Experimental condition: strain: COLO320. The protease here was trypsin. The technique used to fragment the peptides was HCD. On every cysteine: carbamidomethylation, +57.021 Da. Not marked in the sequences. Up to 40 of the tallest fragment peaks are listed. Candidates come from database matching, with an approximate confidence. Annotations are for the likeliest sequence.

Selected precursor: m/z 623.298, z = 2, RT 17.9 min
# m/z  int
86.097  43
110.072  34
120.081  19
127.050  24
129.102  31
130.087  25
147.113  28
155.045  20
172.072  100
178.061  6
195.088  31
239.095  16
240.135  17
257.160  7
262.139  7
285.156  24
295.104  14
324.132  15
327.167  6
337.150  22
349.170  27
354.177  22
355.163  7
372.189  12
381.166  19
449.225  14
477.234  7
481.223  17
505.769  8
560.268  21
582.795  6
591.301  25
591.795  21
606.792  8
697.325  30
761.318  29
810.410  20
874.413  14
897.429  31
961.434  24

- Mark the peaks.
  y1 (147.113); y2 (262.139); y3 (349.170); y4 (477.234); y6 (761.318); y6++ (381.166); y7 (874.413); y8 (961.434); y8++ (481.223); b2 (172.072); b3 (285.156); b4 (372.189); b8 (897.429); b8++ (449.225); y1-H2O (129.102); y1-NH3 (130.087); y5-CH4SO (560.268); y6-CH4SO (697.325); y7-CH4SO (810.410); b2-NH3 (155.045); b4-H2O (354.177); b4-NH3 (355.163); a3 (257.160); p-CH4SO++ (591.301); imm(L/I) (86.097); imm(H) (110.072)

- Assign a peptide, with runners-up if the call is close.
  1. GNLSIHM[Oxidation]QSDK: very high

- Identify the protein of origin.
  Zinc finger homeobox protein 2 (ZFHX2, Q9C0A1), residues 521 to 531; the same sequence is also encoded elsewhere (other genes: 2).